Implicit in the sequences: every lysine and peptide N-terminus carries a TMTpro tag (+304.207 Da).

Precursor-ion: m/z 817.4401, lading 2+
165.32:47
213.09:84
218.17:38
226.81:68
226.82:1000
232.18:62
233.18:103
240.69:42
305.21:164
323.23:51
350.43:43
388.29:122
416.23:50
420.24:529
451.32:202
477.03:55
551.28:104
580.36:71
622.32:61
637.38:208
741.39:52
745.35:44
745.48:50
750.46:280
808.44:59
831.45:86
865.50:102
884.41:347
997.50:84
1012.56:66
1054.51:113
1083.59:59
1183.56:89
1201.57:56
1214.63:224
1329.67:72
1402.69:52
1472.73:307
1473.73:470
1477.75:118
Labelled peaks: 420.24 [b1] | 884.41 [b5] | 750.46 [y4] | 1214.63 [y8] | 637.38 [y3] | 451.32 [y1] | 305.21 [tag ion] | 1054.51 [b7] | 551.28 [b2] | 865.50 [y5] | 1183.56 [b8] | 997.50 [b6] | 580.36 [y2] | 1012.56 [y6] | 622.32 [b3] | 1083.59 [y7] | 808.44 [p-H2O++]
Proposed sequence: N[Deamidated]MAFDLGEK (near certain)
Modified residues: deamidation on N1 | Formula: C60[13C]14H118N12[15N]4O22S | Theoretical neutral mass: 1632.8678 Da | Precursor mass error: -1.3 ppm | Backbone bonds with an ion: 8 of 8 | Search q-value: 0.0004 | Residues whose order the peaks leave open: none

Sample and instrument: The digest was prepared with trypsin. For these measurements the instrument was Orbitrap Fusion Lumos.